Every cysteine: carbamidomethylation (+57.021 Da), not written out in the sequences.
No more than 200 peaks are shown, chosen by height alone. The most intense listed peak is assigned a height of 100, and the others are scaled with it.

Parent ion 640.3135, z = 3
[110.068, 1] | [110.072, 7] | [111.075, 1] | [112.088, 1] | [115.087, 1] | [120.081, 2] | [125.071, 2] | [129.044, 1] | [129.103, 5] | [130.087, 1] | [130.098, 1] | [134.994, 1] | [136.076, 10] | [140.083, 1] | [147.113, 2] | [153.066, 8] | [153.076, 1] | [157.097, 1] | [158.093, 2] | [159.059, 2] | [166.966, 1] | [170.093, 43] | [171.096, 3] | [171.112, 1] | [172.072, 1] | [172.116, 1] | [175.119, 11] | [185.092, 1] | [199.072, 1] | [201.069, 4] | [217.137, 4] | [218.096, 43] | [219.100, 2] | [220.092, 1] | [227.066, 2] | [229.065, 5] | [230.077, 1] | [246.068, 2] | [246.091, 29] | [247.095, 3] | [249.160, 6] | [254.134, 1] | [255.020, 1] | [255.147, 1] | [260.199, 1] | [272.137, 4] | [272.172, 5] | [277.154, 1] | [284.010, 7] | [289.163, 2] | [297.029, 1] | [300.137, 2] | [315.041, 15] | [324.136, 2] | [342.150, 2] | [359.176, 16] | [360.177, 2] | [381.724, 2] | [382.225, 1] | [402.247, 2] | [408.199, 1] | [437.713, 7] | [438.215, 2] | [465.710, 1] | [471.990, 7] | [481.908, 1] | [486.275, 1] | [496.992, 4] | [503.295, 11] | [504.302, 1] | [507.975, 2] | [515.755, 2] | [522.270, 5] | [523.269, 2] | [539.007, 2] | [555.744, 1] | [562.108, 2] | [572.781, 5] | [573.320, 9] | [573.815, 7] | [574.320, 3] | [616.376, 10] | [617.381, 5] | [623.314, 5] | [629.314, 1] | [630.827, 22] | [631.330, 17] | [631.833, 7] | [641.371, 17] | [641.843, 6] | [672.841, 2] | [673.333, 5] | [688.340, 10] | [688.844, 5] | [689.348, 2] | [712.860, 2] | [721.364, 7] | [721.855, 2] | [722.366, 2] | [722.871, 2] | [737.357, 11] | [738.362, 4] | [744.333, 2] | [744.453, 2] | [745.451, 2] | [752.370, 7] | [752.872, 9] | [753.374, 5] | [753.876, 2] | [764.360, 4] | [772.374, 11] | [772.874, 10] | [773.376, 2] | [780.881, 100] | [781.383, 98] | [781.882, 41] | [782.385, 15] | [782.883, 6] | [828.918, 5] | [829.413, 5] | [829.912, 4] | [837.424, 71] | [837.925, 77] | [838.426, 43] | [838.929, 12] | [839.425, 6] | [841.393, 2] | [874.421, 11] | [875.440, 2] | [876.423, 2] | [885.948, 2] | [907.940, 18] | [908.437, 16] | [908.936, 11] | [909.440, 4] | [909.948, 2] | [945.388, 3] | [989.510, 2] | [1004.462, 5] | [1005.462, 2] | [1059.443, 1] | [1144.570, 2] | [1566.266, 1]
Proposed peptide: NMIGQDDRNMQITINR - 99%
Mods: none
Elemental formula: C76H131N27O27S2
Precursor mass error: +2.0 ppm
Explained intensity: 66%
Protein: von Willebrand factor A domain-containing protein 8 (VWA8, A3KMH1)
Residues: 1527-1542
Taxon: Homo sapiens
Neutral mass: 1917.919 Da
Fragment ions: 112.088: R-NH3 immonium; 158.093: y1-NH3; 171.112: internal IG; 175.119: y1; 218.096: a2; 219.100: a2+i; 229.065: b2-NH3; 246.091: b2; 247.095: b2+i; 272.137: y2-NH3; 289.163: y2; 342.150: b3-NH3; 359.176: b3; 360.177: b3+i; 402.247: y3; 465.710: b8^2; 503.295: y4; 504.302: y4+i; 573.320: y9^2; 616.376: y5; 617.381: y5+i; 630.827: y10^2; 631.330: y10^2+i; 631.833: y10^2+2i; 688.340: y11^2; 688.844: y11^2+i; 689.348: y11^2+2i; 752.370: y12^2; 752.872: y12^2+i; 753.374: y12^2+2i; 753.876: y12^2+3i; 772.374: y13-NH3^2; 772.874: y13-NH3^2+i; 773.376: y13-NH3^2+2i; 780.881: y13^2; 781.383: y13^2+i; 781.882: y13^2+2i; 782.385: y13^2+3i; 828.918: y14-NH3^2; 829.413: y14-NH3^2+i; 829.912: y14-NH3^2+2i; 837.424: y14^2; 837.925: y14^2+i; 838.426: y14^2+2i; 838.929: y14^2+3i

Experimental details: organism=Homo sapiens. Proteins were proteolysed with trypsin. Spectra were acquired by HCD fragmentation.